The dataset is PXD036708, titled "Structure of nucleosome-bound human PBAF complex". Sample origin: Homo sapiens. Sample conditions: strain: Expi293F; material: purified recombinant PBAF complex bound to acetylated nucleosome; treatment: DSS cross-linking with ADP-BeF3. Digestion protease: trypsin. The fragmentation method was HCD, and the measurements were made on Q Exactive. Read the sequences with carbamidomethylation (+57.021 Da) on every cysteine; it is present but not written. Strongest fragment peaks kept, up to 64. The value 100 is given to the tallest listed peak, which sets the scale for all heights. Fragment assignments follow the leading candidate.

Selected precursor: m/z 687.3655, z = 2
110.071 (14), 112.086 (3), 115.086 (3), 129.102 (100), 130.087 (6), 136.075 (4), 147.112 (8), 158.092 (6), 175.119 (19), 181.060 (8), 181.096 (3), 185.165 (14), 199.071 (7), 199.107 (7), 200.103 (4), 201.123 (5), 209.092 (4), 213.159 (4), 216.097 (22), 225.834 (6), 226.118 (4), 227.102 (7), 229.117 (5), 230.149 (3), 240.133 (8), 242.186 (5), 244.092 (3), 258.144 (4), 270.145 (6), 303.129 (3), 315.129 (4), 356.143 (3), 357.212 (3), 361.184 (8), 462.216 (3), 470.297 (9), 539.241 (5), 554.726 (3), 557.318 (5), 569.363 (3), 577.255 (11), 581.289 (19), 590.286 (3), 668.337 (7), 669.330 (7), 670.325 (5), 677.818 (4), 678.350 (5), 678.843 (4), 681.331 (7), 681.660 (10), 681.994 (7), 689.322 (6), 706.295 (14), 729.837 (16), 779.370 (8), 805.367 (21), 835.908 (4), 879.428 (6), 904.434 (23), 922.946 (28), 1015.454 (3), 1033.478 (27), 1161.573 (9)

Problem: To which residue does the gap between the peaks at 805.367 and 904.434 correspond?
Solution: The match is valine (V): gap 99.067, residue mass 99.068.

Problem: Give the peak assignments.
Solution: y9 (1033.48) | y8 (904.43) | y7 (805.37) | y1 (175.12) | y10++ (581.29) | a2 (185.17) | y6 (706.30) | y5 (577.26) | b4 (470.30) | y10 (1161.57) | y3 (361.18) | y1-NH3 (158.09) | b2 (213.16) | int. KEV (357.21) | b5 (569.36) | Imm-R-NH3 (112.09)

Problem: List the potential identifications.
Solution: VLKEVVESEGER
Conf.: high

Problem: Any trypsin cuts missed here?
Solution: 1, located after K3.